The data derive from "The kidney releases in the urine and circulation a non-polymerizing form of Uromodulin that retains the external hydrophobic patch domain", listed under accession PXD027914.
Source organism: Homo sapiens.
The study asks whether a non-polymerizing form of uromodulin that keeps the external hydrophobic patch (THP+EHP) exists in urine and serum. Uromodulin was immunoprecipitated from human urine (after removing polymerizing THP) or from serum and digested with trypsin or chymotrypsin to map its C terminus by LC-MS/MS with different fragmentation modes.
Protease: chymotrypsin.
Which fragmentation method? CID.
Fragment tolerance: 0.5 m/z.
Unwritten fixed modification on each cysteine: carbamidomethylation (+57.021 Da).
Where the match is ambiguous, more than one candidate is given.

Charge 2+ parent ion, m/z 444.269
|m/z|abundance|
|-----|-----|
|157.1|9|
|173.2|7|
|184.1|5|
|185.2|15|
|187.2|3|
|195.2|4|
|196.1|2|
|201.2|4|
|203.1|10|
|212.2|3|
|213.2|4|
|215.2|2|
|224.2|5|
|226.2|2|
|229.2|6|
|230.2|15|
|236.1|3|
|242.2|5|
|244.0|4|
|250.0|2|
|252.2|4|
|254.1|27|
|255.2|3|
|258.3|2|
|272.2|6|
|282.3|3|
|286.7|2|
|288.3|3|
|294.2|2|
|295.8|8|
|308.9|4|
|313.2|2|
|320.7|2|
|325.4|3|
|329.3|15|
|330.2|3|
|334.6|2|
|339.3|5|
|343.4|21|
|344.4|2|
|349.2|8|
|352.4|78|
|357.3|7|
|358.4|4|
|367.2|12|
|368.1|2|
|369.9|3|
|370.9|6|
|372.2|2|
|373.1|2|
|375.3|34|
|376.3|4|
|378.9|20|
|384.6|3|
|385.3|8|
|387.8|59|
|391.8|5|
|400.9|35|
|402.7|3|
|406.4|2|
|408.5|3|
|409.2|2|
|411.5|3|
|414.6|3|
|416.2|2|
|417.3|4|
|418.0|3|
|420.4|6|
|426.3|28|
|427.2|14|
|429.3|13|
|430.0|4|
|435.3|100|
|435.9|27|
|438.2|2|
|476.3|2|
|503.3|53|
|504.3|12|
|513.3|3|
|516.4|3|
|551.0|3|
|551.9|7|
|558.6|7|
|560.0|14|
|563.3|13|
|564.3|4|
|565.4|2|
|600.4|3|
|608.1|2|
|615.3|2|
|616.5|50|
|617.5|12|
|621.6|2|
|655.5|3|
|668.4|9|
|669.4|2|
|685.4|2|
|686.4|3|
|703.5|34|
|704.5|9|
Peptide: SPSLKSRL
Certainty: 99%
Chemical formula: C38H70N12O12
Backbone bonds with an ion: 7 of 7
Source protein: Immunoglobulin heavy variable 2-5 (IGHV2-5, P01817)
Protein positions: 81-88
Protein's organism: Homo sapiens
Order taken from the database: none
Ions assigned: 435.3 parent-18(2+); 352.4 y(6)(2+); 503.3 y(4); 616.5 y(5); 400.9 y(7)(2+); 375.3 y(3); 703.5 y(6); 254.1 b(3)-18; 378.9 b(7)(2+); 185.2 b(2); 504.3 y(4) iso1; 367.2 b(4)-18; 617.5 y(5) iso1; 157.1 a(2); 704.5 y(6) iso1; 385.3 b(4); 272.2 b(3); 376.3 y(3) iso1; 513.3 b(5); 288.3 y(2); 600.4 b(6); 686.4 y(6)-17; 685.4 y(6)-18; 368.1 b(4)-18 iso1